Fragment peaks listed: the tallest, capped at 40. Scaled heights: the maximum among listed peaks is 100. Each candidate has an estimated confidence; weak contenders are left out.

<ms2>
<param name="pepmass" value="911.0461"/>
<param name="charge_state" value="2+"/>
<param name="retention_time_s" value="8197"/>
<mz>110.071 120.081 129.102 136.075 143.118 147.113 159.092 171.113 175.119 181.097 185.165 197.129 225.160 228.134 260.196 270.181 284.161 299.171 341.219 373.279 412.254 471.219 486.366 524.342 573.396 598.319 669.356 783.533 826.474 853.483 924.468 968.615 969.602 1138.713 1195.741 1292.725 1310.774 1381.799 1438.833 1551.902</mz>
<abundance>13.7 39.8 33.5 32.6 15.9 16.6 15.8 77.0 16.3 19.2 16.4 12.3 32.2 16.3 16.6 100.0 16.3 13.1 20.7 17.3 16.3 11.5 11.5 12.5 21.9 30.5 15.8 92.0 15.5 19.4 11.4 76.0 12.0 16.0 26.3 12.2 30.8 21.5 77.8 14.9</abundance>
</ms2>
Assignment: VAVLGAS[Formyl]GGIGQPLSLLLK
Certainty: probable
Mods: formylation on S7 | Precursor mass error: +0.3 ppm | Matched intensity: 69% | Bond coverage: 14 of 18 | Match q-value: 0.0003 | From protein: Malate dehydrogenase, mitochondrial (Mdh2, P08249) | Organism: Mus musculus
Fragment ions:
y1-18 129.10
a2 143.12
y1 147.11
b2 171.11
internal GGI 228.13
y2 260.20
b3 270.18
internal IGQ 299.17
internal AVLG 341.22
y3 373.28
y4 486.37
internal PLSLL 524.34
y5 573.40
y7 783.53
b10 853.48
y9 968.62
y11 1138.71
y12 1195.74
y13 1310.77
y14 1381.80
y15 1438.83
y16 1551.90

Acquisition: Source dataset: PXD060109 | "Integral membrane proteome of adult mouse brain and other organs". The sample was taken from Mus musculus. Sample details: genotype: wild type; material: heart; extract: integral membrane fraction (carbonate-extracted); time: adult. Digestion protease: trypsin.